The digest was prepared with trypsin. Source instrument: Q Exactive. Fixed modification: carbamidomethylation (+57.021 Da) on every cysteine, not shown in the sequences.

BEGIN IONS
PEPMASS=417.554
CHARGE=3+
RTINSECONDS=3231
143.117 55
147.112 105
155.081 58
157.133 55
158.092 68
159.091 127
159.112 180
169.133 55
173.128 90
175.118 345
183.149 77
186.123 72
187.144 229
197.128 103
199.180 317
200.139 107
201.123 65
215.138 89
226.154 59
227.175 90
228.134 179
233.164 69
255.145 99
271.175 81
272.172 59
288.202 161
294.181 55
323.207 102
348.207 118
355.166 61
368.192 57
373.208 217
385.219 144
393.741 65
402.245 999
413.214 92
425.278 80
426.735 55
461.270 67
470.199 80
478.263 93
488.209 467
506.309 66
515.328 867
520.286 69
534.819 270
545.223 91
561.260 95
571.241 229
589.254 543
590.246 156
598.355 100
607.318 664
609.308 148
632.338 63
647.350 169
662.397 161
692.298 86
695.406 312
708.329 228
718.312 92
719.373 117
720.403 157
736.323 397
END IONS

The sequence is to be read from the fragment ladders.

Taking the precursor at m/z 417.554 with its charge of 3+, we get a neutral mass of 1249.640 Da.

The y ladder begins at 19.018 (water plus a proton) and is read from the C-terminus:
y1 175.118: +156.100 = R
y2 288.202: +113.084 = L/I
y3 402.245: +114.043 = N
y4 515.328: +113.083 = L/I
y5 662.397: +147.069 = F
Interval from the last y ion to the full peptide (MH+): 588.25 = an unresolved gap

b ions: N-terminus first, starting mass one proton (1.007):
b(n) 488.209: +487.202 = an unresolved gap
b(n) 589.254: +101.045 = T
b(n) 736.323: +147.069 = F

Together the steps give <487.202>TFLNLR, with each open stretch written as its mass. Leu and Ile weigh the same, so both are written L.

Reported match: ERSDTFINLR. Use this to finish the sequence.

ERSD weighs 487.203, for the gap of 487.202.
The whole peptide comes to 1249.641 Da, against 1249.640 measured.

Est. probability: 99%
Ion assignments: y1-NH3+ 158.092; y1+ 175.118; int IN-CO 200.139; int IN 228.134; y2-NH3+ 271.175; y2+ 288.202; y3-NH3+ 385.219; y3+ 402.245; b4-H2O+ 470.199; b4+ 488.209; y4+ 515.328; a5+ 561.260; b5-H2O+ 571.241; b5+ 589.254; y5+ 662.397; a6+ 708.329; b6-H2O+ 718.312; b6+ 736.323